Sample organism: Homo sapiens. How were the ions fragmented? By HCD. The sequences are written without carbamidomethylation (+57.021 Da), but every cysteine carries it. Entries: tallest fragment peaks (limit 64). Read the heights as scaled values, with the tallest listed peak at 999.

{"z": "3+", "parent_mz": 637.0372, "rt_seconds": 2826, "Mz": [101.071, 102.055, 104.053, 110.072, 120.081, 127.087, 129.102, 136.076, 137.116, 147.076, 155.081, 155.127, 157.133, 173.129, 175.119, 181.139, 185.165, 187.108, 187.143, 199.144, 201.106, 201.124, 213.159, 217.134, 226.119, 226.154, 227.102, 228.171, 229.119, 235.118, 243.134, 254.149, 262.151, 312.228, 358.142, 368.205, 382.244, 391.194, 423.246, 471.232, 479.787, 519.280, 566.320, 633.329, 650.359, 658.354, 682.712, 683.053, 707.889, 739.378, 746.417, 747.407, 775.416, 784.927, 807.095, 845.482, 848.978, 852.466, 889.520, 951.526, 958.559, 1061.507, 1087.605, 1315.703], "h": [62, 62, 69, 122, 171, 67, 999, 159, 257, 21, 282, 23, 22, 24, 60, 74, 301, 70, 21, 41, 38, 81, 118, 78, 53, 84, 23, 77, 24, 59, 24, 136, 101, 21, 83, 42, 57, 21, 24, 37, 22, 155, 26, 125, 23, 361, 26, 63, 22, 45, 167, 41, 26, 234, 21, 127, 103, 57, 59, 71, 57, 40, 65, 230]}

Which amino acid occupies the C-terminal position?
It is arginine (R).

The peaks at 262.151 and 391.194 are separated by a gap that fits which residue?
Gap of 129.043 observed, consistent with residue mass 129.043 for glutamate (E).

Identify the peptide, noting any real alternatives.
IVKPGVPMEIVLNKESR
Reliability: firm
Other contenders: none

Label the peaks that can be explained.
102.055 = imm(E), 104.053 = imm(M), 175.119 = y1, 185.165 = a2, 213.159 = b2, 254.149 = internal-PGV, 262.151 = y2, 358.142 = internal-PME, 382.244 = internal-VKPG, 391.194 = y3, 423.246 = y7 2+, 479.787 = y8 2+, 519.280 = y4, 566.320 = y15 3+, 633.329 = y5, 658.354 = y11 2+, 707.889 = y12 2+, 746.417 = y6, 784.927 = y14 2+, 845.482 = y7, 848.978 = y15 2+, 951.526 = b9, 958.559 = y8, 1087.605 = y9, 1315.703 = y11